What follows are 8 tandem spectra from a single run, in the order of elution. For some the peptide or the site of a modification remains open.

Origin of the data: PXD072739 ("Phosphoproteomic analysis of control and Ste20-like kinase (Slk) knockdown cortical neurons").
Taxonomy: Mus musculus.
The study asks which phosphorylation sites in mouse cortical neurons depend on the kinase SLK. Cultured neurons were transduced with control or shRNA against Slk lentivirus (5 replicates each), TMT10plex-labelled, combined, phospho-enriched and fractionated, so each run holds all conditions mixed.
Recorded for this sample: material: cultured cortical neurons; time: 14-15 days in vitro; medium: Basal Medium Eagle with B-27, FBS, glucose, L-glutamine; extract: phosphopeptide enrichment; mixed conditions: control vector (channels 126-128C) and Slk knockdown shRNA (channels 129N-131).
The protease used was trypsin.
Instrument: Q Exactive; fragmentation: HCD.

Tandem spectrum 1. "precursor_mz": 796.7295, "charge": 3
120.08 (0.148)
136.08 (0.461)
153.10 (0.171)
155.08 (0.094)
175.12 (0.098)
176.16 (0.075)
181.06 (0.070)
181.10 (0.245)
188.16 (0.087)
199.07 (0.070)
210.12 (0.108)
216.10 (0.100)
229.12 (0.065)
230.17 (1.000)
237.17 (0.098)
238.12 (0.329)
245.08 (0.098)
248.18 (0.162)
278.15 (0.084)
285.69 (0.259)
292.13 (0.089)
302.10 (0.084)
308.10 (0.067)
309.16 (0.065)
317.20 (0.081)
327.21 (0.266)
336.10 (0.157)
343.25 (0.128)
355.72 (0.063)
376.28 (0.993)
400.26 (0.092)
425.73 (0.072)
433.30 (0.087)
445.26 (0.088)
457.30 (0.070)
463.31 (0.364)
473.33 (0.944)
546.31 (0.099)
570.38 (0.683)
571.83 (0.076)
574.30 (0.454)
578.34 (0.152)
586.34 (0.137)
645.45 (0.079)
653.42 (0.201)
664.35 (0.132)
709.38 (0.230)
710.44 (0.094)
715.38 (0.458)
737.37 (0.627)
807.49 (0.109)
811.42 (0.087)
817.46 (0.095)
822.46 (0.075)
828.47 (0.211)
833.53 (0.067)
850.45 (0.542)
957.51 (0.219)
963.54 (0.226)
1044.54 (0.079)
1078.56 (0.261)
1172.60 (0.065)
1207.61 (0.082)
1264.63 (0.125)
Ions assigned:
tag ion 230.17
y1 376.28
y2 473.33
y3 570.38
b4 737.37
b5 850.45
immonium Y 136.08
b3 574.30
y4-H3PO4++ 327.21
b7 1078.56
y3++ 285.69
a4 709.38
b6 963.54
y4-H3PO4 653.42
internal PGT[Phospho] 336.10
b9 1264.63
y6-H3PO4 807.49
a3 546.31
y2++ 237.17
internal DE 245.08
internal PG 155.08
y5-H3PO4 710.44
b2 445.26
internal DEG 302.10
b8 1207.61
b1 317.20
a5 822.46
internal LD 229.12
y5-H3PO4++ 355.72
Putative peptide: [TMT6plex]-SQEYLLDEGM[Oxidation]APGT[Phospho]PPK[TMT6plex] as its M+1 isotope 0.99
Intensity explained: 65%
Bonds covered: 12 of 16
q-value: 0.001
Species: Mus musculus
Order not fixed by the main ion series: M10-T14

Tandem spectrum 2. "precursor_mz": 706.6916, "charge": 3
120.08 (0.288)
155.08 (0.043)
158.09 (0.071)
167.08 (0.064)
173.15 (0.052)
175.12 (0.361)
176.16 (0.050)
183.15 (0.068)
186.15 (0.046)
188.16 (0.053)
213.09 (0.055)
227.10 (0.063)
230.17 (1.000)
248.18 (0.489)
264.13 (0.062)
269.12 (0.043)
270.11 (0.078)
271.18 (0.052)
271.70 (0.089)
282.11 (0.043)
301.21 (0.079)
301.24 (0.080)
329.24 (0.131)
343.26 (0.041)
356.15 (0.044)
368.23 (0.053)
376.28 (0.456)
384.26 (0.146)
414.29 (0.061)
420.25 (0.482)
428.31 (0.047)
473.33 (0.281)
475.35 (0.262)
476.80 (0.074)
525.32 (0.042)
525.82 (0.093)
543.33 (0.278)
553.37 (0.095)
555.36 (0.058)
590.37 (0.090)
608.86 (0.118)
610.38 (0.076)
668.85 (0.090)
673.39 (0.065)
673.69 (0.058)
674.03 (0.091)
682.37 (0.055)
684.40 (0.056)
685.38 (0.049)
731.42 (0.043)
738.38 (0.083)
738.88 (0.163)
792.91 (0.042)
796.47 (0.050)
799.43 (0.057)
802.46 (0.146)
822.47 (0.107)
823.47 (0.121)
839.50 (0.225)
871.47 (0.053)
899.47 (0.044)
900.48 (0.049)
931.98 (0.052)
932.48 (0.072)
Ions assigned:
tag ion 230.17
y1 175.12
immonium F 120.08
b3 543.33
y13-H3PO4++ isotope 738.88
y8-H3PO4 802.46
b1 329.24
y13-H3PO4++ 738.38
a1 301.24
y1-NH3 158.09
y2-NH3 271.18
b2 428.31
y7-H3PO4 731.42
b3-H2O 525.32
Putative peptide: [TMT6plex]-VVDEREQMAIS[Phospho]GGFIR as its M+2 isotope 0.85
Intensity explained: 35%
Bonds covered: 4 of 15
Species: Mus musculus
Order not fixed by the main ion series: E4-I15

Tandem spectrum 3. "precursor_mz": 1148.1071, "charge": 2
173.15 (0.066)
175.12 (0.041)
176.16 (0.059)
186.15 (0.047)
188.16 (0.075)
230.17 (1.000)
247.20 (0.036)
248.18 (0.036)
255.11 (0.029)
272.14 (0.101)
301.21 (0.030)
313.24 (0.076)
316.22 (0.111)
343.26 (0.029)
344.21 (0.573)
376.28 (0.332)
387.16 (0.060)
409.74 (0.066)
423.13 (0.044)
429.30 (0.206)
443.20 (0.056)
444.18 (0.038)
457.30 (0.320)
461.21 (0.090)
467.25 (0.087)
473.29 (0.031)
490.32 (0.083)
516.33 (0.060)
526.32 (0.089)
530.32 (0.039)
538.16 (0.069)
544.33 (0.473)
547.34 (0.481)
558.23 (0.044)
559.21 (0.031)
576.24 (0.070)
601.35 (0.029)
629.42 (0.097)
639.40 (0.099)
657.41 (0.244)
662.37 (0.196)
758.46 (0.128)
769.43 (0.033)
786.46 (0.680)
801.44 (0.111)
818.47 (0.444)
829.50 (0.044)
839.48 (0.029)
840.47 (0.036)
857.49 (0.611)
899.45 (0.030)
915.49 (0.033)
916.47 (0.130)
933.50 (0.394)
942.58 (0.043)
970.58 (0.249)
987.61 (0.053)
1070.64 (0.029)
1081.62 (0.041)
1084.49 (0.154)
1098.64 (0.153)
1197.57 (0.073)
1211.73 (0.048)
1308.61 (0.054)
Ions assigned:
tag ion 230.17
b5 786.46
b6 857.49
b1 344.21
y3 547.34
b3 544.33
y5 818.47
y6 933.50
y1 376.28
b2 457.30
b7 970.58
b4 657.41
a2 429.30
y4 662.37
y7 1084.49
b8 1098.64
y6-NH3 916.47
a5 758.46
y5-NH3 801.44
a1 316.22
internal DR 272.14
b4-H2O 639.40
a4 629.42
b3-H2O 526.32
y2 490.32
y8 1197.57
internal C[Trioxidation]DRD 538.16
a3 516.33
internal DRD 387.16
internal RDGN 443.20
y9-NH3 1308.61
b9 1211.73
internal C[Trioxidation]DR 423.13
a6 829.50
a7 942.58
b8-NH3 1081.62
y3-NH3 530.32
internal DRDG 444.18
b6-NH3 840.47
y6-H2O 915.49
b5-NH3 769.43
y2-NH3 473.29
b6-H2O 839.48
a8 1070.64
Putative peptide: [TMT6plex]-NLSLEAIQLC[Trioxidation]DRDGNK[TMT6plex] 0.90
Intensity explained: 89%
Bonds covered: 15 of 15
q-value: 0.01
Species: Mus musculus
Order not fixed by the main ion series: none

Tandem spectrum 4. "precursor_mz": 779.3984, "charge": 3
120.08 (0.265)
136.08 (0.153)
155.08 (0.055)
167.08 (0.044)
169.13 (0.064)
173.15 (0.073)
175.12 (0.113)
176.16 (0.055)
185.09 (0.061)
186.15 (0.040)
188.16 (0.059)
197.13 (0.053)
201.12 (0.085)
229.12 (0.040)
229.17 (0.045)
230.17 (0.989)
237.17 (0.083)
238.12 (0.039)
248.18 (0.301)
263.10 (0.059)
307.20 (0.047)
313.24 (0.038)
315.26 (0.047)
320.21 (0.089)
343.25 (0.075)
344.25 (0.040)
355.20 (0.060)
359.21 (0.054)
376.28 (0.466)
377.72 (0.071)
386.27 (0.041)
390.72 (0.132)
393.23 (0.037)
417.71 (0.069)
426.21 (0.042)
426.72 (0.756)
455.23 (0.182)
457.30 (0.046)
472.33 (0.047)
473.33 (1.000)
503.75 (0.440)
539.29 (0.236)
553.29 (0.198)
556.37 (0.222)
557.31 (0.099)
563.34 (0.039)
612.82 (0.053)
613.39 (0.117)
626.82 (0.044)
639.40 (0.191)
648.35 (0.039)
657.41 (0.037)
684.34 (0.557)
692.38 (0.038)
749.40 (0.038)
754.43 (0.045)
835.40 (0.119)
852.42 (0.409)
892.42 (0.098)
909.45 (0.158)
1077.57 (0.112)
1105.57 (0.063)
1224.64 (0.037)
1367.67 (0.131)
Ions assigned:
y2 473.33
tag ion 230.17
b5++ 426.72
b10++ 684.34
y1 376.28
b7++ 503.75
b5 852.42
immonium F 120.08
y3-H3PO4 556.37
b8++ 553.29
b6++ 455.23
b6 909.45
immonium Y 136.08
b10 1367.67
b5-NH3 835.40
a8 1077.57
b3-NH3 557.31
b6-NH3 892.42
internal DL-CO 201.12
y2++ 237.17
b5-H2O++ 417.71
internal PV-CO 169.13
b8 1105.57
internal FD 263.10
internal GP 155.08
internal PV 197.13
b9++ 626.82
b1 386.27
internal DL 229.12
y4-H3PO4 657.41
Putative peptide: [TMT6plex]-RGMYDGPVFDLTTT[Phospho]PK[TMT6plex] 0.90 / [TMT6plex]-RGMYDGPVFDLT[Phospho]TTPK[TMT6plex] 0.05
Intensity explained: 74%
Bonds covered: 9 of 15
Species: Mus musculus
Cleavage: one end was not made by the enzyme
Order not fixed by the main ion series: G2-D5, L11-T14

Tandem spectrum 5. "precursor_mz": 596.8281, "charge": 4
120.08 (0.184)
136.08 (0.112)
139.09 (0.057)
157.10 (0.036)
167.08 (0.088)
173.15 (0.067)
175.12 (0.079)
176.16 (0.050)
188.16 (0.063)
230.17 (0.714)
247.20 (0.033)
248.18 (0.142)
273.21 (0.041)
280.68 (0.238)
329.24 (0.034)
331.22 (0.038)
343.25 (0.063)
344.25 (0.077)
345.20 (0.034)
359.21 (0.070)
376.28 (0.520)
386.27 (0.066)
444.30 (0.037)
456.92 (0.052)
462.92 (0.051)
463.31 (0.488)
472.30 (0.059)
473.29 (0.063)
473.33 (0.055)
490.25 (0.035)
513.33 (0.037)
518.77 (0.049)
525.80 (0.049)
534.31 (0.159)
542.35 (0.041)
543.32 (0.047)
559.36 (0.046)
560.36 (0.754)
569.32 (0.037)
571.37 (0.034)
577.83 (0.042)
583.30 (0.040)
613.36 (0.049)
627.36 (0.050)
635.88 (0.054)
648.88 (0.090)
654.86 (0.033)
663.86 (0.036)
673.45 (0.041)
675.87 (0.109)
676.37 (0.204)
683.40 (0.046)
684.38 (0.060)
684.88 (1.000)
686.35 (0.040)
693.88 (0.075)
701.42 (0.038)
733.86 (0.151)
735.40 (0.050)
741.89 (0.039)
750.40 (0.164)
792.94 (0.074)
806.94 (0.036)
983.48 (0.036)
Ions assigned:
b10-H3PO4++ 684.88
y3 560.36
tag ion 230.17
y1 376.28
y2 463.31
y3++ 280.68
b11-H3PO4++ 750.40
b7-H3PO4++ 534.31
b10++ 733.86
b1 386.27
b9-H3PO4++ 627.36
b4-H3PO4 683.40
b8-H3PO4++ 577.83
y3-H2O 542.35
y4 673.45
b7++ 583.30
b12-H3PO4++ 806.94
Putative peptide: [TMT6plex]-RS[Phospho]LDRLDSVDMLLPSK[TMT6plex] as its M+1 isotope 0.80 / [TMT6plex]-RSLDRLDS[Phospho]VDMLLPSK[TMT6plex] as its M+1 isotope 0.15
Species: Mus musculus

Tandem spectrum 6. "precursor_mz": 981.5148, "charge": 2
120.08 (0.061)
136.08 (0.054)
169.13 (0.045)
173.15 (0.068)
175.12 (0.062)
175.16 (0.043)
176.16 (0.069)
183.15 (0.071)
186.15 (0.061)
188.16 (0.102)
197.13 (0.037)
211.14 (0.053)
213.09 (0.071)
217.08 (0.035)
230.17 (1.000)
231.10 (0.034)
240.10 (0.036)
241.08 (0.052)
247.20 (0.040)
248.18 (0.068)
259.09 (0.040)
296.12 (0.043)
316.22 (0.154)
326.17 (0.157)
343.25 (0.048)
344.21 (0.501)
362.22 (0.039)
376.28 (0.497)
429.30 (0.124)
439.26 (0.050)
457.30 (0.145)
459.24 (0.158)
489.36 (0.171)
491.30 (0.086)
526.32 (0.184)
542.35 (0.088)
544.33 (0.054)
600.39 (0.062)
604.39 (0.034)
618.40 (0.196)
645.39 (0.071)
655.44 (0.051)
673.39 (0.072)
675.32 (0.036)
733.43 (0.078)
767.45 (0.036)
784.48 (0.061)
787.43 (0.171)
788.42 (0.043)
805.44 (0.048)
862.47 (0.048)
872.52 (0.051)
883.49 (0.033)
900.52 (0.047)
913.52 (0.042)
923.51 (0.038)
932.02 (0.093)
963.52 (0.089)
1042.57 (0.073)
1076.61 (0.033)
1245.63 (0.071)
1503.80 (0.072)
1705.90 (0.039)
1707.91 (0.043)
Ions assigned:
tag ion 230.17
b1 344.21
y1 376.28
y3 618.40
b3-H3PO4 526.32
y2 489.36
b5-H3PO4 787.43
a1 316.22
b2 457.30
a2 429.30
parent-H3PO4++ 932.02
y6 963.52
y4 733.43
b4-H3PO4 673.39
internal TE-H2O 213.09
b9-H3PO4 1245.63
y3-H2O 600.39
immonium F 120.08
y5 862.47
b6-H3PO4 900.52
internal TE 231.10
y7 1076.61
Putative peptide: [TMT6plex]-NLS[Phospho]FNITEDELK[TMT6plex] as its M+1 isotope 0.99
Intensity explained: 62%
Bonds covered: 9 of 11
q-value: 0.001
Species: Mus musculus
Order not fixed by the main ion series: S3-N5

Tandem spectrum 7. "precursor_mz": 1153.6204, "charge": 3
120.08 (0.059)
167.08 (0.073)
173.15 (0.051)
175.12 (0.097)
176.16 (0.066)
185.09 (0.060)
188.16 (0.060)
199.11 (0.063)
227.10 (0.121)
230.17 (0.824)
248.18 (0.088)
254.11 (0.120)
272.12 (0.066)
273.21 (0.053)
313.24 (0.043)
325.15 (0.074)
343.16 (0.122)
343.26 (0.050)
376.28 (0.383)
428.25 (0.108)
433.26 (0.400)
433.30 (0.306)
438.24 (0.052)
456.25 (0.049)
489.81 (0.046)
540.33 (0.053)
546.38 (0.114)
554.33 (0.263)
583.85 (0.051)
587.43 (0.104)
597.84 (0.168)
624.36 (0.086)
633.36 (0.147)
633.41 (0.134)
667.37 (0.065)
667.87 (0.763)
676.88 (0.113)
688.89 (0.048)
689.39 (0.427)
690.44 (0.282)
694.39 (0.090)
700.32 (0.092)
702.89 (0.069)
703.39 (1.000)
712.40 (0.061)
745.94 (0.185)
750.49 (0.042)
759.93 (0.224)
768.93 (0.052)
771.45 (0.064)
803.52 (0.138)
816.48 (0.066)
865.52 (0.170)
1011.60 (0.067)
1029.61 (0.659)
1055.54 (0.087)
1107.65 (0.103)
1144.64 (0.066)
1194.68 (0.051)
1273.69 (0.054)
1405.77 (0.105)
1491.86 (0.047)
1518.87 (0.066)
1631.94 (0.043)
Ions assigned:
b9-H3PO4++ 703.39
tag ion 230.17
b8-H3PO4++ 667.87
y8 1029.61
b3++ 433.26
y1 376.28
y2 433.30
y5 690.44
b5++ 554.33
b10-H3PO4++ 759.93
b3 865.52
b6++ 597.84
b7++ 633.36
y6 803.52
y4 633.41
internal PSSA 343.16
internal PE 227.10
internal PSS-H2O 254.11
y3 546.38
b9-H3PO4 1405.77
b1 587.43
b5 1107.65
b7-H2O++ 624.36
internal PS-H2O 167.08
y8-H2O 1011.60
b10-H3PO4 1518.87
b11-H3PO4++ 816.48
internal PSS 272.12
y9 1144.64
internal PE-CO 199.11
internal PS 185.09
y10 1273.69
b6 1194.68
internal PSSAL 456.25
b4++ 489.81
b11-H3PO4 1631.94
b2 750.49
Putative peptide: [TMT6plex]-K[TMT6plex]YDLESAS[Phospho]AILPSSALEDPELGSLGK[TMT6plex] as its M+1 isotope 0.98
Intensity explained: 77%
Bonds covered: 16 of 25
Species: Mus musculus
Order not fixed by the main ion series: S8-L16, P19-E20

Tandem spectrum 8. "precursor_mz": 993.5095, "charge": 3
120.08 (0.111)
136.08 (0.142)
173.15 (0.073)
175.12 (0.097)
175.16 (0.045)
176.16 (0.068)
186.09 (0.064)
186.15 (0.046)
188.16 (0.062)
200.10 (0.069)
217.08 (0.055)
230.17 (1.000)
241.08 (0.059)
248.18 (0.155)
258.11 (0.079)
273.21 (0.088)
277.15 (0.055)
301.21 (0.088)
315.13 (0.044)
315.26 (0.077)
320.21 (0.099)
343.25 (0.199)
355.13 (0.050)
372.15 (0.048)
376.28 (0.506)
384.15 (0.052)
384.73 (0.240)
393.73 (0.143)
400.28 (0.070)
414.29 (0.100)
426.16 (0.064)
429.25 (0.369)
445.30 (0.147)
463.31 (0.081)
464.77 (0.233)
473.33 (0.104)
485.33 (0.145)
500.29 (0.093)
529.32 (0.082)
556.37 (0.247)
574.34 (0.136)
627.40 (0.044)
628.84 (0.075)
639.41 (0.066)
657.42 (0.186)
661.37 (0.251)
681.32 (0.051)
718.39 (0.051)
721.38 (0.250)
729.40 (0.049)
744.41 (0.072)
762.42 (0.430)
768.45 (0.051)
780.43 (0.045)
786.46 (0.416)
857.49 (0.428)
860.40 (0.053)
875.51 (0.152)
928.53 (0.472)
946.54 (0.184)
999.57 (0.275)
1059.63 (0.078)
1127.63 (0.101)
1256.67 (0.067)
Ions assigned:
tag ion 230.17
y1 376.28
b8 928.53
y5-H3PO4 762.42
b7 857.49
b6 786.46
b9 999.57
y4-H3PO4 661.37
b4 556.37
b1 343.25
b5 657.42
y7-H3PO4 946.54
y6-H3PO4 875.51
y2-H3PO4 445.30
b3 485.33
immonium Y 136.08
y3-H3PO4 574.34
b10 1127.63
b2 414.29
internal QE 258.11
y8-H3PO4 1059.63
a1 315.26
internal AQ 200.10
b11 1256.67
b5-H2O 639.41
internal NA 186.09
internal SE 217.08
internal YL 277.15
y5 860.40
b6-H2O 768.45
internal QEN 372.15
internal ENA 315.13
Putative peptide: [TMT6plex]-IAAATEAAAQENASEYLAITSES[Phospho]K[TMT6plex] as its M+1 isotope 0.60 / [TMT6plex]-IAAATEAAAQENASEYLAITS[Phospho]ESK[TMT6plex] as its M+1 isotope 0.25
Species: Mus musculus